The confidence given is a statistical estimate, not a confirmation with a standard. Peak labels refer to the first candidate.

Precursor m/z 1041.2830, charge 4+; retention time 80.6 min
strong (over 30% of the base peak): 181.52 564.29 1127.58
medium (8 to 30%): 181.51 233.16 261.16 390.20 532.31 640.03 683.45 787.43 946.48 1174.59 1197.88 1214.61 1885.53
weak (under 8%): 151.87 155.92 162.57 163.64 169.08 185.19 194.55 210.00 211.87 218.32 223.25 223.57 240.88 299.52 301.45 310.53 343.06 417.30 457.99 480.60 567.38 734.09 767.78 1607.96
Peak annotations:
y7: 787.43
y11²⁺: 564.29
y12: 1214.61
b2: 261.16
b3: 390.20
b10: 1127.58
a2: 233.16
PLIFVL internal: 683.45
Possible peptides:
  FIEPPPFDLATC[Carbamidomethyl]YKESSPSVPLIFVLSPGADPMADLLK (prob. 60%)

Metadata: organism=Chlamydomonas reinhardtii. Deciliated cilia cross-linked in situ with 1 mM DSSO, acetone precipitated, reduced, alkylated, digested with trypsin/LysC, C18 desalted, fractionated by Superdex 30 size exclusion chromatography; Orbitrap Eclipse LC-MS with FAIMS at several compensation voltages. Experimental condition: strain: CC-4422 (dhc1b-3, mt+); genotype: dhc1b-3 temperature-sensitive dynein-2 heavy chain mutant; material: cilia; treatment: 34 °C for 10 hours, in situ DSSO cross-linking; medium: Tris-acetate-phosphate (TAP); extract: DSSO cross-linked peptides, size exclusion chromatography fraction; fraction: SEC B2. Enzyme used for proteolysis: trypsin. The peptides were measured on Orbitrap Eclipse.